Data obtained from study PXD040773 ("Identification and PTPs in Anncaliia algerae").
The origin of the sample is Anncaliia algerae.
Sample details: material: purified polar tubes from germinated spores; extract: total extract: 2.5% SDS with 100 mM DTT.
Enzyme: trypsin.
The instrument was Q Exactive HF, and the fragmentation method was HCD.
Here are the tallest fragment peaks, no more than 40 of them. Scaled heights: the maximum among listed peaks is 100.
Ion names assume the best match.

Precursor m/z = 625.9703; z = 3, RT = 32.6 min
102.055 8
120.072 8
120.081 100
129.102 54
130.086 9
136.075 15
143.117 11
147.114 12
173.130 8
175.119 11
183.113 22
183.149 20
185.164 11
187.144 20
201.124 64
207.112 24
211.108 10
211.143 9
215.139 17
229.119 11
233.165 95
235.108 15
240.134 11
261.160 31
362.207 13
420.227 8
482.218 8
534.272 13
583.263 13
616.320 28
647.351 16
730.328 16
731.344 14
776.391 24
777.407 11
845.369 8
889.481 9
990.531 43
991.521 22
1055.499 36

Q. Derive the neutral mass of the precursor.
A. Using (m/z − 1.00728) × 3, the mass is 1874.889 Da.

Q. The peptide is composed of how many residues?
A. Length: 15 residues.

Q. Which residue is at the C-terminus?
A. R (arginine).

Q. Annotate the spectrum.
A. 120.08 [imm. F] | 201.12 [a2] | 1055.50 [y8] | 730.33 [y5] | 583.26 [y4] | 175.12 [y1] | 229.12 [b2] | 211.11 [b2-H2O] | 482.22 [y3] | 845.37 [y6] | 102.06 [a1]

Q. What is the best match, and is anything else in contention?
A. EVSFTEKPIDFTFC(+57.02)R
Probability: 0.99
Also possible: none found